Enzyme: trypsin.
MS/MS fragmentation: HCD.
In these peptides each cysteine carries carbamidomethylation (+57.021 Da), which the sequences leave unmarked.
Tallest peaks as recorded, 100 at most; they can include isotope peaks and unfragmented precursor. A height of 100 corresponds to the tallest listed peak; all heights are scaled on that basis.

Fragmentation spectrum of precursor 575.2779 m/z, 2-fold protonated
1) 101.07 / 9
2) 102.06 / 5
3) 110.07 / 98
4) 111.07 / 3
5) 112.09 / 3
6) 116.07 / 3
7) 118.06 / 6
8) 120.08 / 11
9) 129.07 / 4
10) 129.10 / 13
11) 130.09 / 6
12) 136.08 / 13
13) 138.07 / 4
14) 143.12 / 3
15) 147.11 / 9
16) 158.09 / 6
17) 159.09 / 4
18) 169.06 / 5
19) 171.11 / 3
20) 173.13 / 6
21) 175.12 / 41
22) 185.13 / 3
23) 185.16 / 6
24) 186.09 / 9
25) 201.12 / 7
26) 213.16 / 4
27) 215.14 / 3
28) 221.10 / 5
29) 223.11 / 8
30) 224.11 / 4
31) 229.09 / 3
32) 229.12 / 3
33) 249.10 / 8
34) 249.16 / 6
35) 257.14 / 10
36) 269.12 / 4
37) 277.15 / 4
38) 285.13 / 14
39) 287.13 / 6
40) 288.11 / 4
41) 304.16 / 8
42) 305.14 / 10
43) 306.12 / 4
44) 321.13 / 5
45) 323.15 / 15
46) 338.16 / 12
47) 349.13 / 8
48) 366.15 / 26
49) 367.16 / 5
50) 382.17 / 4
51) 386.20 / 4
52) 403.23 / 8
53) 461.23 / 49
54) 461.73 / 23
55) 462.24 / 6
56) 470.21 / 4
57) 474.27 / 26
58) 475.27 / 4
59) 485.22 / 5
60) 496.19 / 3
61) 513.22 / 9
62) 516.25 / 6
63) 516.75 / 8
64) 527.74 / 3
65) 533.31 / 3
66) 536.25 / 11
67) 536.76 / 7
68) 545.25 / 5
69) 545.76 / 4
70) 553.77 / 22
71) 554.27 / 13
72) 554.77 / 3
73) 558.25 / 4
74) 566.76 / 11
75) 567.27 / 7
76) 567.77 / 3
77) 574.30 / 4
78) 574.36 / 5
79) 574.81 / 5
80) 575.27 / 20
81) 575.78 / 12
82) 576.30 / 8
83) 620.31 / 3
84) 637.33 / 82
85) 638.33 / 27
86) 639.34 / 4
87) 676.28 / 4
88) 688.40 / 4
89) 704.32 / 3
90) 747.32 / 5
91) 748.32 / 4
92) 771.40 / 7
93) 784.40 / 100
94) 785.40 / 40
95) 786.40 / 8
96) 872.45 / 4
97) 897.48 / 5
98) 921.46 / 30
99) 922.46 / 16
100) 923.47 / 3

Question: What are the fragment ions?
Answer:
175.12: y1
304.16: y2
403.23: y3
474.27: y4
637.33: y5
784.40: y6
921.46: y7
461.23: y7^2
229.09: b2
366.15: b3
513.22: b4
676.28: b5
747.32: b6
158.09: y1-17
287.13: y2-17
386.20: y3-17
620.31: y5-17
516.25: y8-18^2
516.75: y8-17^2
349.13: b3-17
496.19: b4-17
338.16: a3
485.22: a4
566.76: parent-17^2
575.27: parent^2
143.12: int. AV-28
171.11: int. AV
201.12: int. VE-28
229.12: int. VE
257.14: int. HF-28
285.13: int. HF
382.17: int. FYA
101.07: immonium Q
102.06: immonium E
110.07: immonium H
112.09: immonium R-17
120.08: immonium F
136.08: immonium Y
111.07: immonium H+i
367.16: b3+i
461.73: y7^2+i
462.24: y7^2+2i
475.27: y4+i
567.27: parent-17^2+i
567.77: parent-17^2+2i
575.78: parent^2+i
638.33: y5+i
639.34: y5+2i
748.32: b6+i
785.40: y6+i
786.40: y6+2i
922.46: y7+i
923.47: y7+2i

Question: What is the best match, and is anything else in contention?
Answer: [Carbamyl]-GQHFYAVER
Estimated confidence: 99%

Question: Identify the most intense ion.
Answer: m/z 784.40 is identified as y6, representing the last 6 residues (FYAVER), charge 1+.

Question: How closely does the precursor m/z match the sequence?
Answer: theoretical_mz=575.2754; error=+4.3 ppm.

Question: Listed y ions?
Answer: y1, y2, y3, y4, y5, y6 and y7.